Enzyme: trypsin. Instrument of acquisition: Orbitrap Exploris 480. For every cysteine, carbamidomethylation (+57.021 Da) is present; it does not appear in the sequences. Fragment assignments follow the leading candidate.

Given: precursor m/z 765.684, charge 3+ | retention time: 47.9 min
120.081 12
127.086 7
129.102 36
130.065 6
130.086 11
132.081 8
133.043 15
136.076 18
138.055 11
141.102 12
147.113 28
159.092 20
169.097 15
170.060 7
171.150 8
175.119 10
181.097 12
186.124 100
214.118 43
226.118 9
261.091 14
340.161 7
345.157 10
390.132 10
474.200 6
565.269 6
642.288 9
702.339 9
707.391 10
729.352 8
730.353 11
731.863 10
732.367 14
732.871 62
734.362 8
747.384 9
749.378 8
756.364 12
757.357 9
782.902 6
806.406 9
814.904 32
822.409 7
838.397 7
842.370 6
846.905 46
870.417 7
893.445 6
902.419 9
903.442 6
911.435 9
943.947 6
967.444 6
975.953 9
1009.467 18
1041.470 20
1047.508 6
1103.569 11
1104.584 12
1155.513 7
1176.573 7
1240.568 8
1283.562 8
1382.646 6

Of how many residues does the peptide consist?
Its length is 20 residues.

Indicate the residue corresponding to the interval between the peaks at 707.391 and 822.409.
Peak-to-peak difference 115.018; matches aspartate (D), residue mass 115.027.

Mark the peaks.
{"y1": 147.113, "y6": 707.391, "y7": 822.409, "y8": 893.445, "y11": 1240.568, "y13^2": 734.362, "y15^2": 846.905, "y16^2": 911.435, "y17^2": 975.953, "y18^2": 1041.470, "b2": 214.118, "b3": 345.157, "b4": 474.200, "y1-H2O": 129.102, "y1-NH3": 130.086, "y11-CH4SO": 1176.573, "y15-CH4SO^2": 814.904, "y15-NH3^2": 838.397, "y16-H2O^2": 902.419, "y17-CH4SO^2": 943.947, "y17-NH3^2": 967.444, "y18-CH4SO^2": 1009.467, "a2": 186.124, "internal PQN": 340.161, "internal MEE": 390.132}

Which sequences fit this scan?
- NVMEEPQNLEM[+15.9949]AADGRVTM[+15.9949]K, 99%